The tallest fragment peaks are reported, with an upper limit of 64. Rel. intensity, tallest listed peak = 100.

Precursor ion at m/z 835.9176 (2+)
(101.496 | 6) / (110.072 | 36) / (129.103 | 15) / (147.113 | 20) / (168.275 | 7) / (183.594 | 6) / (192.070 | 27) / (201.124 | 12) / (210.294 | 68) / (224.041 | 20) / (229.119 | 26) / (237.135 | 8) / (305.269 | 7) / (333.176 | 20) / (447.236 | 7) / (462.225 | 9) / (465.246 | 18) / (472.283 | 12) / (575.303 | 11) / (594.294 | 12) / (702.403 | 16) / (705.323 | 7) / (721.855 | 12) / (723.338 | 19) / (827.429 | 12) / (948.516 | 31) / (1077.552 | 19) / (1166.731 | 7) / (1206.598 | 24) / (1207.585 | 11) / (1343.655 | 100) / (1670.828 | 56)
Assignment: EVVHEEPIYIEGEK [confident, 99%]
Modified residues: none | Chemical formula: C75H115N17O26 | Monoisotopic mass: 1669.8199 Da | Mass error: +0.4 ppm | Bonds covered: 9 of 13 | Protein match: DNA gyrase subunit B (gyrB, P05652) | Location: 238-251 | Protein's organism: Bacillus subtilis | Precursor neutral mass: 1669.821 Da | Stretches of unproven order: E1-V2, P7-Y9, G12-E13
Peak labels:
(101.496 | 6) ? / (110.072 | 36) imm. H / (129.103 | 15) y1-H2O / (147.113 | 20) y1 / (168.275 | 7) ? / (183.594 | 6) ? / (192.070 | 27) ? / (201.124 | 12) a2 / (210.294 | 68) ? / (224.041 | 20) ? / (229.119 | 26) b2 / (237.135 | 8) internal-VH / (305.269 | 7) ? / (333.176 | 20) y3 / (447.236 | 7) b4-H2O / (462.225 | 9) y4 / (465.246 | 18) b4 / (472.283 | 12) ? / (575.303 | 11) y5 / (594.294 | 12) b5 / (702.403 | 16) ? / (705.323 | 7) b6-H2O / (721.855 | 12) y12++ / (723.338 | 19) b6 / (827.429 | 12) ? / (948.516 | 31) y8 / (1077.552 | 19) y9 / (1166.731 | 7) ? / (1206.598 | 24) y10 / (1207.585 | 11) ? / (1343.655 | 100) y11 / (1670.828 | 56) precursor

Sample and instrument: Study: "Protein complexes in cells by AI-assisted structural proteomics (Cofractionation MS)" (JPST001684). The sample derives from Bacillus subtilis subsp. subtilis str. 168. Digestion enzyme: trypsin. MS used: Q Exactive.